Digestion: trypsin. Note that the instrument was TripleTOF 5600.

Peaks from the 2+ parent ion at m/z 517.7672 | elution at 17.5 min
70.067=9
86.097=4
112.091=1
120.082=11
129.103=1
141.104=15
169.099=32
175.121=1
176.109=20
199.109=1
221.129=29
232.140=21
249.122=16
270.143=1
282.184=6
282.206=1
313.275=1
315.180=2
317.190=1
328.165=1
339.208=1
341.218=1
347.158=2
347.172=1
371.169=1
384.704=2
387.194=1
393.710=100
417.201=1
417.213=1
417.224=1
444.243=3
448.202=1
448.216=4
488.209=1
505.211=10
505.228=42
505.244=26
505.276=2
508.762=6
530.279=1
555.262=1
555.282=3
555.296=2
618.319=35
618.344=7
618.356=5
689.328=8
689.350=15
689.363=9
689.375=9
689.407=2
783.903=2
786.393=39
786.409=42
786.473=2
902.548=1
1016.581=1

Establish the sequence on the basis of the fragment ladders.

The neutral mass calculated from the precursor m/z 517.7672 and charge 2+ is 1033.520 Da.

The y series is read from the C-terminus and starts from water plus a proton (19.018):
y1 175.121: +156.103 = R
y2 232.140: +57.019 = G
y3 347.172: +115.032 = D
y4 448.216: +101.044 = T
y5 505.244: +57.028 = G
y6 618.319: +113.075 = L/I
y7 689.363: +71.044 = A
y8 786.409: +97.046 = P
Interval from the last y ion to the full peptide (MH+): 248.12 = a mass that would fit F + T

The b ions, taken from the N-terminus, build up from a proton (1.007):
b2 249.122: +248.115 = a mass that would fit F + T
b4 417.213: +168.091 = a mass that would fit A + P

Result: [248.115]PALGTDGR, incomplete where a mass is shown. Leu and Ile weigh the same, so both are written L.

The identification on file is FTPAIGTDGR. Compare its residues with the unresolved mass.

248.115 Da is FT, whose residues add up to 248.116.
Calculated mass 1033.519 Da; observed 1033.520 Da.

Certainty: 99%
Assignments:
Imm-P: 70.067
Imm-L/I: 86.097
Imm-F: 120.082
int(PA-CO): 141.104
int(PA): 169.099
y1: 175.121
int(TP): 199.109
a2: 221.129
y2: 232.140
b2: 249.122
int(TPA): 270.143
int(PAI): 282.184
b3-H2O: 328.165
y3: 347.172
y8-H2O++: 384.704
y8++: 393.710
b4: 417.213
y4: 448.216
y5-NH3: 488.209
y5: 505.244
parent-H2O++: 508.762
int(PAIGTD): 555.282
y6: 618.319
y7: 689.363
y8: 786.409